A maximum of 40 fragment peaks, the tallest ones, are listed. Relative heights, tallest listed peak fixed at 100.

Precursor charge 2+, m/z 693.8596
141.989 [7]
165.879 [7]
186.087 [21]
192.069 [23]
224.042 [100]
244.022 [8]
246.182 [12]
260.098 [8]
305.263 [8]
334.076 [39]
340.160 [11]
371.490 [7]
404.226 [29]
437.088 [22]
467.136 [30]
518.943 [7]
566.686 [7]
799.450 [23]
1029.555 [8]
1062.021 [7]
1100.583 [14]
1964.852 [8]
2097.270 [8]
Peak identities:
* 246.18 = y2 +VK
* 799.45 = y7
* 1029.56 = y9 +ET
* 1100.58 = y10 +A
* 186.09 = b2 +AN
* 340.16 = b4-H2O
Proposed peptides:
  ANTAETPEVLDVK, probable, 90%
Molecular formula: C59H99N15O23
Calculated monoisotopic mass: 1385.7038 Da
Error: +0.6 ppm
Share of listed intensity explained: 22%
Cleavages seen: 5 of 12
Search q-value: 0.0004
Protein's organism: Bacillus subtilis
Order taken from the database: A1-N2, E5-T6, P7-D11, V12-K13

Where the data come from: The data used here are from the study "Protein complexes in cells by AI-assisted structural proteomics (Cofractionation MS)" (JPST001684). Sample origin: Bacillus subtilis subsp. subtilis str. 168. Sample conditions: strain: 168. The proteins underwent trypsin digestion. The measurements were made on Q Exactive.